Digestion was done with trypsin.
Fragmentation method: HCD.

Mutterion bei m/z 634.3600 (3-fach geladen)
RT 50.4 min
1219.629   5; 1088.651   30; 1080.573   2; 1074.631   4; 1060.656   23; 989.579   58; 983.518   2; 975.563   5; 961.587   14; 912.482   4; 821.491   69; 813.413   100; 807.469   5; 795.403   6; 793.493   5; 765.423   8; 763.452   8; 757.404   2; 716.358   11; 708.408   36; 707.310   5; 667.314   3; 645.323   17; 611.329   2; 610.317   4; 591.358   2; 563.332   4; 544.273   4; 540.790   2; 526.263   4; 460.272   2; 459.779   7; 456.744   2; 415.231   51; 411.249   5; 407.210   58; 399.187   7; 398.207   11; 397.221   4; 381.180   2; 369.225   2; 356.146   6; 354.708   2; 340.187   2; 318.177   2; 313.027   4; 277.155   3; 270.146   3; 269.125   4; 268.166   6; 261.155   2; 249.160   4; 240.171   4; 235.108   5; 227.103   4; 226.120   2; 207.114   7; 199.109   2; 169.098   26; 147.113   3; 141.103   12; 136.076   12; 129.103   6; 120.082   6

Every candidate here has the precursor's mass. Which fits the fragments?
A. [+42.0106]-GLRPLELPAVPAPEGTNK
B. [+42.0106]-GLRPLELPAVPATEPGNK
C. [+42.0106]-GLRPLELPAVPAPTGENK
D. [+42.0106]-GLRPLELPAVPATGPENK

Pick B, [+42.0106]-GLRPLELPAVPATEPGNK.

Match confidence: 90%
Fragment annotation: 813.413 (y8), 821.491 (b7), 989.579 (b9), 407.210 (y8 2+), 415.231 (y4), 708.408 (b6), 1088.651 (b10), 169.098 (internal-PA), 1060.656 (a10), 645.323 (y6), 961.587 (a9), 141.103 (internal-PA-CO), 716.358 (y7), 398.207 (y4-NH3), 399.187 (internal-PATE), 459.779 (b8 2+), 268.166 (internal-PAV), 129.103 (y1-H2O), 795.403 (y8-H2O), 411.249 (b7 2+), 793.493 (a7), 269.125 (internal-PGN), 526.263 (y5-H2O), 912.482 (y9), 227.103 (internal-EP), 397.221 (y4-H2O), 544.273 (y5), 270.146 (internal-PAT), 147.113 (y1), 199.109 (internal-EP-CO), 456.744 (y9 2+), 354.708 (b6 2+), 340.187 (internal-PLE), 369.225 (b3), 318.177 (y3), 540.790 (y11 2+), 1080.573 (y11), 261.155 (y2), 983.518 (y10)